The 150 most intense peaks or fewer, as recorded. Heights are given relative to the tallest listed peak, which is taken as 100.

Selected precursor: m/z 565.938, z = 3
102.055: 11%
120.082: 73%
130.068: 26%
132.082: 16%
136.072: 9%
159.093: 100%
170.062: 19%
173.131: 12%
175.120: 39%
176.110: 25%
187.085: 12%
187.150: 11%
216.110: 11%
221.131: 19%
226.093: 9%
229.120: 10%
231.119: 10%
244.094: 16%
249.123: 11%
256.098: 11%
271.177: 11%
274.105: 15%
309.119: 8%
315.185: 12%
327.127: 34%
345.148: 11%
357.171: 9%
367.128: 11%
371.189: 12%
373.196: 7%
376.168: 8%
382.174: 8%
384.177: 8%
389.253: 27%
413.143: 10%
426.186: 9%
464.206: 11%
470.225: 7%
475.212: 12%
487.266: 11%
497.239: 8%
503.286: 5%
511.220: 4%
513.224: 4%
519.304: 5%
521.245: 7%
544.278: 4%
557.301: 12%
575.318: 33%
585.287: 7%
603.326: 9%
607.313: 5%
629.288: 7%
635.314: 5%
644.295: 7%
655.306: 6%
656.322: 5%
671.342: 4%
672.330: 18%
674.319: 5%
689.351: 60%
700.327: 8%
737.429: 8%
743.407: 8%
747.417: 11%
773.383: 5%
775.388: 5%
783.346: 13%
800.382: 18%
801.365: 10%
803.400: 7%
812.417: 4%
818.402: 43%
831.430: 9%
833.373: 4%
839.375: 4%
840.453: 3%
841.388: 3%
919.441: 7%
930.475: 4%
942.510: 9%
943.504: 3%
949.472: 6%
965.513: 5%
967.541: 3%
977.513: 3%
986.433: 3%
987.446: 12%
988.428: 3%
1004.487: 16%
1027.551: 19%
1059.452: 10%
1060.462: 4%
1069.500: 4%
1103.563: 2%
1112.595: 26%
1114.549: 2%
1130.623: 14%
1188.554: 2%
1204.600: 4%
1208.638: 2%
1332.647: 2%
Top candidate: FTDGATVWENGETIR (99%)
Molecular formula: C74H110N20O26 | Monoisotopic mass: 1694.7900 Da | Protein's organism: Corynebacterium glutamicum
Peak identities:
- 102.055: immonium E
- 120.082: immonium F
- 159.093: immonium W
- 175.120: y1
- 221.131: a2
- 244.094: EN internal
- 249.123: b2
- 271.177: y2-NH3
- 274.105: TDG internal
- 389.253: y3
- 557.301: y5-H2O
- 575.318: y5
- 671.342: y6-H2O
- 672.330: y6-NH3
- 674.319: b7-H2O
- 689.351: y6
- 800.382: y7-H2O
- 801.365: y7-NH3
- 818.402: y7
- 987.446: y8-NH3
- 1004.487: y8
- 1103.563: y9
- 1204.600: y10
- 1332.647: y12

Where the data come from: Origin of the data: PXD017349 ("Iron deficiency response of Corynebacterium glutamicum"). The material is from Corynebacterium glutamicum ATCC 13032. Conditions of this sample: strain: ATCC 13032; genotype: wild type; material: cells; medium: glucose minimal medium; time: late exponential phase; treatment: regular iron; dose: 36 µM iron. Cleaved with trypsin. For these measurements the instrument was TripleTOF 6600.